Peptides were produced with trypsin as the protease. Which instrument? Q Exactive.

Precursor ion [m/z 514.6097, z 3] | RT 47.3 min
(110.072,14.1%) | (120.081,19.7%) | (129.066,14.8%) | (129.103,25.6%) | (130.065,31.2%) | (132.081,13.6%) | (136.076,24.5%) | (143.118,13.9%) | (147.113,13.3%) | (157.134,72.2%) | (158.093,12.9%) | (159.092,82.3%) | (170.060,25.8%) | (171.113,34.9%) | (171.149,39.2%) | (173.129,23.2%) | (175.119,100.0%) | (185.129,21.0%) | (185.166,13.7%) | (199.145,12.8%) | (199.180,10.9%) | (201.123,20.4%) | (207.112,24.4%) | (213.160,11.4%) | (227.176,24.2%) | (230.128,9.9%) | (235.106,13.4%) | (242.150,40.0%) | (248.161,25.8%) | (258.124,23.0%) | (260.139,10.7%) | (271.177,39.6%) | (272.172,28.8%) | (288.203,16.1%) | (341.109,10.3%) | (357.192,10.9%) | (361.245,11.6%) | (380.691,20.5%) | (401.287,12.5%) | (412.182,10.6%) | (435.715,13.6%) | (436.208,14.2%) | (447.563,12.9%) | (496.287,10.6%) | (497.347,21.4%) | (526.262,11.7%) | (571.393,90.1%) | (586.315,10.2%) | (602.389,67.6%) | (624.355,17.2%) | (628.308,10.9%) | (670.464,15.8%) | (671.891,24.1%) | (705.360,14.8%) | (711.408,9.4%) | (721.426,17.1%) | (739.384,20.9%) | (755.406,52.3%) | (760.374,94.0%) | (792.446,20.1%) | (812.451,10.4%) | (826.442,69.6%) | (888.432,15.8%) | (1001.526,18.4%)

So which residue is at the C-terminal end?
The residue is arginine (R).

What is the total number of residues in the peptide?
The peptide has 13 residues.

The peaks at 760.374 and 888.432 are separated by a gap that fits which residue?
With a residue mass of 128.059, glutamine (Q) matches the gap of 128.058.

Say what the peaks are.
  175.119 y1 +R
  526.262 y4 +TYS
  760.374 y6 +PH
  380.691 y6²⁺
  888.432 y7 +Q
  1001.526 y8 +L
  586.315 y10²⁺ +AV
  185.129 b2 +AL
  158.093 y1-NH3
  435.715 y7-H2O²⁺
  436.208 y7-NH3²⁺
  157.134 a2
  357.192 internal WAV
  110.072 imm. H
  136.076 imm. Y
  159.092 imm. W

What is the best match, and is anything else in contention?
ALWAVLQPHTYSR (0.90)